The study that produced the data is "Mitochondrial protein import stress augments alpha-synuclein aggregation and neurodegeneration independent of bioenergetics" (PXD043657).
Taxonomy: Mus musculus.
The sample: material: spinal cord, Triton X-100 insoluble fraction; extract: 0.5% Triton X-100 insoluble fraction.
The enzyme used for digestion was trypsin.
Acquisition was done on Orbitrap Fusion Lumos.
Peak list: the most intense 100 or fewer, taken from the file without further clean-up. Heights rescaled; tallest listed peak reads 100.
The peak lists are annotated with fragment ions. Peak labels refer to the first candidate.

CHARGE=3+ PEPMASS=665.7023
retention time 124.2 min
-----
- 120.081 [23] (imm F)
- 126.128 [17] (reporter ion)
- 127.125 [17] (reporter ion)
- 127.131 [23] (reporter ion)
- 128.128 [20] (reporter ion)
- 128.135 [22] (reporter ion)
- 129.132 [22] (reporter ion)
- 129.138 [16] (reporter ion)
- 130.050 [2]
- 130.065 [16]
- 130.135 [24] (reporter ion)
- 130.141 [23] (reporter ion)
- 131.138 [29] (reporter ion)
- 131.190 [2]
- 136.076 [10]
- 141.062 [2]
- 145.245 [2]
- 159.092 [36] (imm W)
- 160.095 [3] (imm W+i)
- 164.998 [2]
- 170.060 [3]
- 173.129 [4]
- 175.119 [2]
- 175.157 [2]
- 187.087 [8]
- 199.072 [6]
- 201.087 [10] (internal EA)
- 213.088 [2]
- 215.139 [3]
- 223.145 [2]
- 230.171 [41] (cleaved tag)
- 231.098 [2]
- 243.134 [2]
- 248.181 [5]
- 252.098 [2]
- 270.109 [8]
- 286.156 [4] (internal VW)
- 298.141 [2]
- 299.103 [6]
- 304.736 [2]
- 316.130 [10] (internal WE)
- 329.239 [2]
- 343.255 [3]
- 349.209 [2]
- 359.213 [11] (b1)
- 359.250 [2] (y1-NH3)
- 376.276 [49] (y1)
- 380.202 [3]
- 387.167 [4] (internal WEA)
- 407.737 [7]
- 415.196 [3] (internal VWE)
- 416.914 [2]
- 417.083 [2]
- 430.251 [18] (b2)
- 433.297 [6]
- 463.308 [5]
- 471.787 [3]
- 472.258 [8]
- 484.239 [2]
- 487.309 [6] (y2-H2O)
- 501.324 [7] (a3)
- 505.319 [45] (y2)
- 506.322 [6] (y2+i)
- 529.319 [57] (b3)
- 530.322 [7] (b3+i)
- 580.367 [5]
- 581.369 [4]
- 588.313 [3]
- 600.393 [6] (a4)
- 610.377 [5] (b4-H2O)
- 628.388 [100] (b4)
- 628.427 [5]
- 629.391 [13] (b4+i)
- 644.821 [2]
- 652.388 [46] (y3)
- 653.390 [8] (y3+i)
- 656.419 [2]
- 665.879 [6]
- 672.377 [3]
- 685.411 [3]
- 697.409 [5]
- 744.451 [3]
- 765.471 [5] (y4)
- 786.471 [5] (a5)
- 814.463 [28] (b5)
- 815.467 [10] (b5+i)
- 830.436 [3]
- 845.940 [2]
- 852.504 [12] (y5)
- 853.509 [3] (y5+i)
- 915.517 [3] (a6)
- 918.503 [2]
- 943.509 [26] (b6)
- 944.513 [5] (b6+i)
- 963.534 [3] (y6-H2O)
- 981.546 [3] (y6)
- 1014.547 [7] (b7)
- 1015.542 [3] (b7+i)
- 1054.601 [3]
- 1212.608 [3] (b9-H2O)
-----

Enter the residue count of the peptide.
Its length is 13 residues.

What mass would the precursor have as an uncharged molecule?
Take the m/z, subtract 1.00728, multiply what remains by 3, and you get 1994.085 Da.

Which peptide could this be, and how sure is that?
(tmt)-EAVVWEAESLFEK(tmt) [99%]

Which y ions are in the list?
y1, y2, y3, y4, y5 and y6.

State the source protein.
Nucleolar protein 6 (Nol6, Q8R5K4), residues 605 to 617.

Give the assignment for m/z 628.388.
The annotation at m/z 628.388 is b4, which stands for the first 4 residues (EAVV), charge 1+.